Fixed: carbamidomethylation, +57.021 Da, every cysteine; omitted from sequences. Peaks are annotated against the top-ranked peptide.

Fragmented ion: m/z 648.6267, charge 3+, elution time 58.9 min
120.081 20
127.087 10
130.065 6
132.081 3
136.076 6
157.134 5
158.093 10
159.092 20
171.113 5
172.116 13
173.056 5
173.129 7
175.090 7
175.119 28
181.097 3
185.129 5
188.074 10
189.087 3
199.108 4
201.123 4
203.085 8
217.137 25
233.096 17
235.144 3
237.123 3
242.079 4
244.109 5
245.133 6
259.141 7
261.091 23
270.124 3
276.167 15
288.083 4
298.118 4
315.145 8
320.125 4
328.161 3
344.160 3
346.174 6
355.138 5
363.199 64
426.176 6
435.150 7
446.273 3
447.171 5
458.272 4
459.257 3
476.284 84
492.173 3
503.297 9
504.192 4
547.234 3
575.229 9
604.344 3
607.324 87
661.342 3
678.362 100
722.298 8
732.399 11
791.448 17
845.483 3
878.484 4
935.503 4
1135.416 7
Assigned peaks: y1 175.119 | y2 276.167 | y3 363.199 | y4 476.284 | y5 607.324 | y6 678.362 | y7 791.448 | y8 878.484 | y9 935.503 | b2 261.091 | b3 447.171 | b4 504.192 | b5 575.229 | b6 722.298 | y1-NH3 158.093 | y2-NH3 259.141 | y3-NH3 346.174 | y4-H2O 458.272 | y4-NH3 459.257 | b11-H2O 1135.416 | a2 233.096 | a5 547.234 | internal LA-CO 157.134 | internal GD 173.056 | internal SL-CO 173.129 | internal AM-CO 175.090 | internal LA 185.129 | internal ST 189.087 | internal SL 201.123 | internal AM 203.085 | internal ML-CO 217.137 | internal WG 244.109 | internal ML 245.133 | internal GDD 288.083 | internal WGA 315.145 | internal FGD 320.125 | internal FGDD 435.150 | imm. F 120.081 | imm. W 159.092
Suggested sequence: MEWGAFGDDGSLAMLSTR (very strong, 99%)
Formula: C83H126N22O28S2
Calculated monoisotopic mass: 1942.8553 Da
Precursor mass error: +1.5 ppm
Cleavages seen: 14 of 17
Measured neutral mass: 1942.858 Da

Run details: Origin (species): Homo sapiens. Which fragmentation method? HCD.